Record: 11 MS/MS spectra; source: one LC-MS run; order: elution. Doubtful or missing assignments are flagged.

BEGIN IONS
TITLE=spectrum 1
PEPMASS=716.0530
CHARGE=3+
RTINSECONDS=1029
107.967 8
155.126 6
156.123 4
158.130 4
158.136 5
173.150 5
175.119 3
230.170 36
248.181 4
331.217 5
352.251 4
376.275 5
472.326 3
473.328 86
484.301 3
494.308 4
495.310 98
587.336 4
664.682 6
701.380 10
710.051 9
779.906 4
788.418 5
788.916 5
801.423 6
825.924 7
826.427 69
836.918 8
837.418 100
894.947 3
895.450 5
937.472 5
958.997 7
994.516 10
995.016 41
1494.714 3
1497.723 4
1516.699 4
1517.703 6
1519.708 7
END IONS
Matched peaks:
376.275,y1
473.328,y2
331.217,b1
587.336,b3
779.906,b8²⁺
837.418,b9²⁺
710.051,prec-H2O³⁺
230.170,tag ion
Match: [+229.1629]-TQQHYYEK[+229.1629]DPK[+229.1629], carrying a sodium ion in place of a proton (+21.982 Da) at an undetermined site
Probability: 90%
Other possibilities: none
Precursor neutral mass: 2145.137 Da

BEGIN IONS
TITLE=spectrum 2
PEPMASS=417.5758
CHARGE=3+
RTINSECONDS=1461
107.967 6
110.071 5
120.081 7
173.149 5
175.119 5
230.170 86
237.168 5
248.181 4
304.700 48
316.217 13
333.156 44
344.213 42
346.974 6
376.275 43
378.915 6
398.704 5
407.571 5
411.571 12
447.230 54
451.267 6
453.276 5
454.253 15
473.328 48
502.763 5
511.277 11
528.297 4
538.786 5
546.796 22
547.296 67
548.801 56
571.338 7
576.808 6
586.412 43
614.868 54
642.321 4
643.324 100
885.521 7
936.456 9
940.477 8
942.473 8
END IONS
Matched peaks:
376.275,y1
473.328,y2
237.168,y2²⁺
586.412,y3
454.253,y6²⁺
344.213,b1
528.297,b3
316.217,a1
411.571,prec-H2O³⁺
230.170,tag ion
Match: [+229.1629]-NPSDLPK[+229.1629] + a sodium ion in place of a proton (+21.982 Da) (site open)
Probability: 90%
Other possibilities: none
Precursor neutral mass: 1249.706 Da

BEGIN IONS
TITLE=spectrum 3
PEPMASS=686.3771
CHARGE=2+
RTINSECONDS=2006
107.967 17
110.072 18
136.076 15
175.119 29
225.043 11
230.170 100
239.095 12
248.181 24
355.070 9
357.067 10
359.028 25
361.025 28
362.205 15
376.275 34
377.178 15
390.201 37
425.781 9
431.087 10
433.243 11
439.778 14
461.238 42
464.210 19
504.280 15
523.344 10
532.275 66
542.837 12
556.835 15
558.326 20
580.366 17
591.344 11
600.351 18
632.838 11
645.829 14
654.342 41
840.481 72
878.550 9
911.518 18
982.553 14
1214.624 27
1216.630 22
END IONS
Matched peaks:
376.275,y1
523.344,y2
580.366,y3
840.481,y5
911.518,y6
982.553,y7
390.201,b1
461.238,b2
532.275,b3
362.205,a1
433.243,a2
504.280,a3
136.076,imm. Y
230.170,tag ion
Match: [+229.1629]-C[+57.0215]AAPYGFK[+229.1629]
Probability: 99%
Other possibilities: none
Mods: a TMT 6/10/11-plex tag on the N-terminus, carbamidomethylation on C1 and a TMT 6/10/11-plex tag on K8; Precursor mass error: -1.9 ppm; Intensity explained: 51%; Backbone bonds with an ion: 6 of 7; Precursor neutral mass: 1370.740 Da

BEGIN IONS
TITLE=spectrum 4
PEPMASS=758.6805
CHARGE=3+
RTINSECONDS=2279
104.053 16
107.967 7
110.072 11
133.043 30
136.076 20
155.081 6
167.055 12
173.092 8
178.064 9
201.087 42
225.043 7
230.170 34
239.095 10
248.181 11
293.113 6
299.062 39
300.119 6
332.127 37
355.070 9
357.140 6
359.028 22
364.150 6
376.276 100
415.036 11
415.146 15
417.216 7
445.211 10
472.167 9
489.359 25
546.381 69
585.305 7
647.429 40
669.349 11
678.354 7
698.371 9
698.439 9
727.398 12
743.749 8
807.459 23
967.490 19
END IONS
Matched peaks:
376.276,y1
489.359,y2
546.381,y3
647.429,y4
807.459,y5
967.490,y6
201.087,b2
332.127,b3
445.211,b4
173.092,a2
417.216,a4
155.081,GP internal
293.113,YE internal
300.119,PSD internal
357.140,GPSD internal
415.146,PSDD internal
104.053,imm. M
133.043,imm. C(cam)
136.076,imm. Y
230.170,tag ion
Match: AEMLYEGPSDDVC[+57.0215]C[+57.0215]TGIK[+229.1629]
Probability: 99%
Other possibilities: none
Mods: carbamidomethylation on C13, carbamidomethylation on C14 and a TMT 6/10/11-plex tag on K18; Precursor mass error: -0.9 ppm; Intensity explained: 70%; Backbone bonds with an ion: 9 of 17; Precursor neutral mass: 2273.020 Da

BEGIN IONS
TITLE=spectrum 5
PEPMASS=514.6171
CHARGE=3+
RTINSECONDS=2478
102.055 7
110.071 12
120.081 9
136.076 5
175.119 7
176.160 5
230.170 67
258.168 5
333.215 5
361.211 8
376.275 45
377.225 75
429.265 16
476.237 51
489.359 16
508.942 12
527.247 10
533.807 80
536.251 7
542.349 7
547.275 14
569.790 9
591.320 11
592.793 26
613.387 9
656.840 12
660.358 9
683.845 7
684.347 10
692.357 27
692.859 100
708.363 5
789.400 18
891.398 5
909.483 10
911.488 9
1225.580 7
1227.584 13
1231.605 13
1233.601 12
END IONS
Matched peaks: none made
Match: no confident match
Precursor neutral mass: 1540.829 Da

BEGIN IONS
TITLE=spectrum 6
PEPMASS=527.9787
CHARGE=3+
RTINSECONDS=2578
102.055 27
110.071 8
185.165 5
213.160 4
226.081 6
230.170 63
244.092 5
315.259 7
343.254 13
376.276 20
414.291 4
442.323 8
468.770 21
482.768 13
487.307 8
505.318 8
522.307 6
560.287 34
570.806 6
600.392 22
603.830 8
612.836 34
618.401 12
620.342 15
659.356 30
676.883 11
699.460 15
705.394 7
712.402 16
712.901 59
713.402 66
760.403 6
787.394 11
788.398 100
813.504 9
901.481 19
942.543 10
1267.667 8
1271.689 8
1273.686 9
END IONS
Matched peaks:
376.276,y1
505.318,y2
618.401,y3
570.806,y8²⁺
620.342,y9²⁺
343.254,b1
442.323,b2
600.392,b4
699.460,b5
813.504,b6
487.307,y2-H2O
482.768,y6-H2O²⁺
315.259,a1
522.307,prec-NH3³⁺
102.055,imm. E
230.170,tag ion
Match: [+229.1629]-LVSAVNEIEK[+229.1629], carrying a sodium ion in place of a proton (+21.982 Da) at an undetermined site
Probability: 90%
Other possibilities: none
Precursor neutral mass: 1580.914 Da

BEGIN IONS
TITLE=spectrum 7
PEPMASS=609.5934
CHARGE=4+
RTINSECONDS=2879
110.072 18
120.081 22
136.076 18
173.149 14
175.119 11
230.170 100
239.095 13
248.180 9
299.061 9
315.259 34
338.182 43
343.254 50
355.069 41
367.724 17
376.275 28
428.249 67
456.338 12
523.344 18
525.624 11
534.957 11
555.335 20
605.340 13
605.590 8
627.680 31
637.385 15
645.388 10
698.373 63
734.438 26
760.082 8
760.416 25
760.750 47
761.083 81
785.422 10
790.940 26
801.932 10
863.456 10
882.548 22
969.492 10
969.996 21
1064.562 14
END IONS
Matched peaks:
376.275,y1
523.344,y2
637.385,y3
734.438,y4
367.724,y4²⁺
627.680,y11³⁺
343.254,b1
555.335,b3
801.932,b9²⁺
315.259,a1
605.340,prec-NH3⁴⁺
120.081,imm. F
136.076,imm. Y
230.170,tag ion
605.590,prec-NH3⁴⁺ iso1
Match: [+229.1629]-IPDK[+229.1629]QTFYEVPNFK[+229.1629] with a sodium ion in place of a proton (+21.982 Da); the site is not settled
Probability: 90%
Other possibilities: none
Precursor neutral mass: 2434.344 Da

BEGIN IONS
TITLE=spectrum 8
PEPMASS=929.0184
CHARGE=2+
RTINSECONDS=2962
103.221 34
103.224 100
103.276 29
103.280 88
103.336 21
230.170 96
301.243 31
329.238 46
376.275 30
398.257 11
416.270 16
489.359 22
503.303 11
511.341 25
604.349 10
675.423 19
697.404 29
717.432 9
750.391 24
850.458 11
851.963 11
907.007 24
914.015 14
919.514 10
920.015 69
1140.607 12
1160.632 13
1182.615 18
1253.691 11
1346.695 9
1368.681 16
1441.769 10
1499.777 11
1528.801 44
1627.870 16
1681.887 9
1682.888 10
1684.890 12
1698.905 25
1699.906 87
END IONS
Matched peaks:
376.275,y1
489.359,y2
697.404,y4
1140.607,y8
1253.691,y9
1441.769,y11
1528.801,y12
329.238,b1
416.270,b2
503.303,b3
604.349,b4
717.432,b5
1160.632,b9
1368.681,b11
398.257,b2-H2O
301.243,a1
920.015,prec-H2O²⁺
230.170,tag ion
Match: [+229.1629]-VSSTLSNLEGELK[+229.1629] with a sodium ion in place of a proton (+21.982 Da) (unlocalised)
Probability: 90%
Other possibilities: none
Precursor neutral mass: 1856.022 Da

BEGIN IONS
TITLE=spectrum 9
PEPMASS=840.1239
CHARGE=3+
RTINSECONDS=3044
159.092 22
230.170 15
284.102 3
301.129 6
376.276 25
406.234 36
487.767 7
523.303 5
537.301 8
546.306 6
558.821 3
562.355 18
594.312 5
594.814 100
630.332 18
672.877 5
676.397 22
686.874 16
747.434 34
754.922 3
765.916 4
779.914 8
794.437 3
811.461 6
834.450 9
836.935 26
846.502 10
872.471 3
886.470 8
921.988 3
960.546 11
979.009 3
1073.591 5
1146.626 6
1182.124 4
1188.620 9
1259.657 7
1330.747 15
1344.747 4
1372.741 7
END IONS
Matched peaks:
376.276,y1
562.355,y2
676.397,y3
747.434,y4
846.502,y5
960.546,y6
1146.626,y7
1330.747,y9
811.461,b5
406.234,b5²⁺
487.767,b6²⁺
1073.591,b7
537.301,b7²⁺
1188.620,b8
594.814,b8²⁺
1259.657,b9
630.332,b9²⁺
1372.741,b10
686.874,b10²⁺
779.914,b11²⁺
836.935,b12²⁺
886.470,b13²⁺
921.988,b14²⁺
979.009,b15²⁺
794.437,b5-NH3
1344.747,a10
834.450,prec-NH3³⁺
301.129,WN internal
159.092,imm. W
230.170,tag ion
Match: [+229.1629]-NVRPDYVN[+0.9840]AIWNVANWK[+229.1629]
Probability: 99%
Other possibilities: none
Mods: a TMT 6/10/11-plex tag on the N-terminus, deamidation on N8 and a TMT 6/10/11-plex tag on K17; Precursor mass error: -1.4 ppm; Intensity explained: 92%; Backbone bonds with an ion: 12 of 16; Precursor neutral mass: 2517.350 Da

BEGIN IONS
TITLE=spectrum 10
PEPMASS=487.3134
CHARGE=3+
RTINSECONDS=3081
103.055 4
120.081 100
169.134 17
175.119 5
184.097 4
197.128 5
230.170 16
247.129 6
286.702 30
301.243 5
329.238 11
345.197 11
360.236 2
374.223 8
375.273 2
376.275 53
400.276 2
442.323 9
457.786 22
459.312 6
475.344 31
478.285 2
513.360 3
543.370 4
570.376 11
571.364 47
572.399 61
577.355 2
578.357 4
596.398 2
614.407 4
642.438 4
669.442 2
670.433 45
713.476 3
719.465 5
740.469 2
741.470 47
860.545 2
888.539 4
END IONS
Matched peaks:
376.275,y1
475.344,y2
572.399,y3
286.702,y3²⁺
719.465,y4
360.236,y4²⁺
329.238,b1
442.323,b2
571.364,b3
670.433,b4
741.470,b5
888.539,b6
301.243,a1
543.370,a3
642.438,a4
713.476,a5
860.545,a6
169.134,PV-CO internal
197.128,PV internal
120.081,imm. F
230.170,tag ion
Match: [+229.1629]-VLEVAFPVK[+229.1629]
Probability: 99%
Other possibilities: none
Mods: a TMT 6/10/11-plex tag on the N-terminus and a TMT 6/10/11-plex tag on K9; Precursor mass error: -2.2 ppm; Intensity explained: 83%; Backbone bonds with an ion: 8 of 8; Precursor neutral mass: 1458.918 Da

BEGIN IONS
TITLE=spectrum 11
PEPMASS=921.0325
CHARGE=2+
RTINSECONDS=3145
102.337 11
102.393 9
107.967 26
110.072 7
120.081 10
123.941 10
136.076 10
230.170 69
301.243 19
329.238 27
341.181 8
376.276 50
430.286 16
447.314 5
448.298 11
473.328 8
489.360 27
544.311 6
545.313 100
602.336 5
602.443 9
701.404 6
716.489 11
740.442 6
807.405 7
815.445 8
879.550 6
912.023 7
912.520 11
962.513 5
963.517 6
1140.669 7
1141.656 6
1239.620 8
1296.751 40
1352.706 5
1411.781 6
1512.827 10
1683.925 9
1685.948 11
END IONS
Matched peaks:
376.276,y1
489.360,y2
602.443,y3
716.489,y4
879.550,y5
1140.669,y7
1296.751,y9
1411.781,y10
1512.827,y11
329.238,b1
430.286,b2
545.313,b3
602.336,b4
701.404,b5
815.445,b6
962.513,b7
1239.620,b9
1352.706,b10
301.243,a1
912.023,prec-H2O²⁺
912.520,prec-NH3²⁺
120.081,imm. F
136.076,imm. Y
230.170,tag ion
963.517,b7 iso1
Match: [+229.1629]-VTN[+0.9840]GVNFYNILK[+229.1629]
Probability: 99%
Other possibilities: none
Mods: a TMT 6/10/11-plex tag on the N-terminus, deamidation on N3 and a TMT 6/10/11-plex tag on K12; Precursor mass error: +0.2 ppm; Intensity explained: 77%; Backbone bonds with an ion: 11 of 11; Precursor neutral mass: 1840.050 Da

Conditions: Sampled organism(s): Eriocheir sinensis. Proteome profiling of the androgenic gland of the Chinese mitten crab, part of a genome project that combined multiple omics to study sexual development. Androgenic gland samples from three crabs were analysed with no experimental groups. The protease here was trypsin. MS instrument: Q Exactive HF | fragmentation: HCD.